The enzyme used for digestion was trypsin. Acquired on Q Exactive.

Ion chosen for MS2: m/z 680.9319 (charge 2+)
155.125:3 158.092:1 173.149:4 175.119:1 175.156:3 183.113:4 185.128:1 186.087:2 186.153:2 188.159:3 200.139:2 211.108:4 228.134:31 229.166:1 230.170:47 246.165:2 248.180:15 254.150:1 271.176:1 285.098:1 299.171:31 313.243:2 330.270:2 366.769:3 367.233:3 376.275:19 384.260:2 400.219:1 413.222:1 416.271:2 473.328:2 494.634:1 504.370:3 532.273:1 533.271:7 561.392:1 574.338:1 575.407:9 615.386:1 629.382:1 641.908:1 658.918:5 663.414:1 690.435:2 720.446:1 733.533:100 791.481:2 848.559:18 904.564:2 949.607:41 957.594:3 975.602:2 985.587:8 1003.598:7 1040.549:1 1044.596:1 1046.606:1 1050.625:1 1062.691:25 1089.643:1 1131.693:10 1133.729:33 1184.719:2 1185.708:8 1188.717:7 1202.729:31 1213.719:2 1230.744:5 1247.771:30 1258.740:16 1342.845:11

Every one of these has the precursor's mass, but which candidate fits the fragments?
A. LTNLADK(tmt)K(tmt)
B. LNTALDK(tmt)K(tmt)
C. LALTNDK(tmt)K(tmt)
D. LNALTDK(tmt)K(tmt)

D, peptide LNALTDK(tmt)K(tmt).

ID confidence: 99%
Peak labels: internal-NA-CO = 158.092, internal-AL = 185.128, internal-NA = 186.087, a2 = 200.139, b2-NH3 = 211.108, b2 = 228.134, cleaved tag = 230.170, a3 = 271.176, b3 = 299.171, y1 = 376.275, internal-NALT = 400.219, internal-TDK(tmt) = 574.338, y7-H2O(2+) = 615.386, y2 = 733.533, y3 = 848.559, y4 = 949.607, a7 = 957.594, b7 = 985.587, y5 = 1062.691, y6 = 1133.729, y7-NH3 = 1230.744, y7 = 1247.771